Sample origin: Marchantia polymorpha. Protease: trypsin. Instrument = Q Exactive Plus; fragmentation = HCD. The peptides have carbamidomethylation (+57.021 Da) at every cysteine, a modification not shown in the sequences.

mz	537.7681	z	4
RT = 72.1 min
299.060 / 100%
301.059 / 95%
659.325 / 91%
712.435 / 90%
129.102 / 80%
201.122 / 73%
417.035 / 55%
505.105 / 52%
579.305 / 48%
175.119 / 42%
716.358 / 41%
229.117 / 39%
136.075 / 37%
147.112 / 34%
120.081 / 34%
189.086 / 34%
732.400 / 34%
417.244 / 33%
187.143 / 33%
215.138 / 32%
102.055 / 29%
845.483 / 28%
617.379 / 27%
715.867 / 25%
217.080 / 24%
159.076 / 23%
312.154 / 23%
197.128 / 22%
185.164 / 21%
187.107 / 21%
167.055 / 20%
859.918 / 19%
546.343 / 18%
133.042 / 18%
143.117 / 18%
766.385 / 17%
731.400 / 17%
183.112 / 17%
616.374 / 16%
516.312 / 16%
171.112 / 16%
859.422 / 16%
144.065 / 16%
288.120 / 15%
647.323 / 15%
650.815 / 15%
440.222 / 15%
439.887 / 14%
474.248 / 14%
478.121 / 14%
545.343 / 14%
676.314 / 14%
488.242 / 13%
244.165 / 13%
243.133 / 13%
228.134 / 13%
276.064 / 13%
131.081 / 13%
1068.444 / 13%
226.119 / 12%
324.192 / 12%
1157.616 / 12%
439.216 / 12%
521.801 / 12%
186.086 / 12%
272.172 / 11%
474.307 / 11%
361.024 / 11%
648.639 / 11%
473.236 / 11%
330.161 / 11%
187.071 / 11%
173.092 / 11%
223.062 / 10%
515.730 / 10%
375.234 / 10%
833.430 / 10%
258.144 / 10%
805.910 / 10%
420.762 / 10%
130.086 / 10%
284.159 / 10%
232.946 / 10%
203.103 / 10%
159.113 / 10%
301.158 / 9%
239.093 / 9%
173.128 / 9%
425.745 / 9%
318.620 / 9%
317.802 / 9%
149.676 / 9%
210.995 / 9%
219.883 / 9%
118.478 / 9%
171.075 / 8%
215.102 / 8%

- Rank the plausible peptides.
  DTITGETLCDSDKPVVLER
Match confidence: 99%

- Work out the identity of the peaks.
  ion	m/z
y11^2	659.33
y6	712.44
y10^2	579.31
y1	175.12
a2	189.09
y3	417.24
imm. E	102.06
y12^2	715.87
b2	217.08
b3-18	312.15
y15^2 iso1	859.92
imm. C(cam)	133.04
y13^2	766.39
y4	516.31
y15^2	859.42
internal-TGE	288.12
y11-17^2	650.82
y11^3 iso1	440.22
y11^3	439.89
internal-CDSD	478.12
b5	488.24
y10	1157.62
y9^2	521.80
b3	330.16
y7^2	420.76

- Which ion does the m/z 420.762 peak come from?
  The peak at m/z 420.762 comes from y7^2, that is, the last 7 residues (KPVVLER), charge 2+.

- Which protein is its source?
  Elongation factor G, chloroplastic (AXG93_4577s1040, A0A176W5Y1), residues 475 to 493.